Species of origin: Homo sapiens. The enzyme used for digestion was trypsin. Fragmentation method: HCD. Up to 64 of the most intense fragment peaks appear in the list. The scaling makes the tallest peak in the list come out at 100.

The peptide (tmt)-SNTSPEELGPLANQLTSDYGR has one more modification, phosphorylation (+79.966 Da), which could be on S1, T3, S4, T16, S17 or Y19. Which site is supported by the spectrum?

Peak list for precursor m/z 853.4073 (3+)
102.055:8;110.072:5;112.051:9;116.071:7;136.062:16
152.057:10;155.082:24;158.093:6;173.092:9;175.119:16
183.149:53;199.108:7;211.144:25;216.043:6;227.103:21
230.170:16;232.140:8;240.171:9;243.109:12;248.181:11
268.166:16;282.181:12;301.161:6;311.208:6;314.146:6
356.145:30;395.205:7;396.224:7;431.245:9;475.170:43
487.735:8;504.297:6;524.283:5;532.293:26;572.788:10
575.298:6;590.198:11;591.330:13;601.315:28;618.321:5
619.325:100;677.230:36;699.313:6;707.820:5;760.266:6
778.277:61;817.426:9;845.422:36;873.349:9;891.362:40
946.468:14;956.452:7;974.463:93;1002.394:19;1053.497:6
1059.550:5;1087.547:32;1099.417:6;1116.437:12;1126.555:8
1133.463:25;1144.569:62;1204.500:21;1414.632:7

Assigned site Y19: (tmt)-SNTSPEELGPLANQLTSDY(ph)GR. There is a fit between y3+ at 475.170 and y4+ at 590.198 and Y19, and none between y3+ at 475.170 and y4+ at 590.198 and S17. Ion(s) y3+ at 475.170, y4+ at 590.198 and y5+ at 677.230: match for Y19, no match for T16. It is Y19, and not S4, that fits b4+ at 619.325, b7+ at 974.463 and b9+ at 1144.569.

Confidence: 0.99
Interpreted peaks: 175.119 is y1+, 232.140 is y2+, 475.170 is y3+, 590.198 is y4+, 677.230 is y5+, 778.277 is y6+, 891.362 is y7+, 1133.463 is y9+, 1204.500 is y10+, 1414.632 is y12+, 707.820 is y12++, 431.245 is b2+, 532.293 is b3+, 619.325 is b4+, 845.422 is b6+, 974.463 is b7+, 1087.547 is b8+, 1144.569 is b9+, 158.093 is y1-NH3+, 760.266 is y6-H2O+, 873.349 is y7-H2O+, 1002.394 is y8-NH3+, 1116.437 is y9-NH3+, 699.313 is y12-NH3++, 601.315 is b4-H2O+, 956.452 is b7-H2O+, 1126.555 is b9-H2O+, 504.297 is a3+, 591.330 is a4+, 817.426 is a6+, 946.468 is a7+, 1059.550 is a8+, 155.082 is int. GP, 183.149 is int. PL-CO, 199.108 is int. PE-CO, 211.144 is int. PL, 227.103 is int. PE, 243.109 is int. NQ, 268.166 is int. LGP, 282.181 is int. PLA, 314.146 is int. ANQ, 356.145 is int. PEE, 396.224 is int. PLAN, 524.283 is int. PLANQ, 102.055 is imm(E), 216.043 is imm(Y(ph)), 230.170 is cleaved tag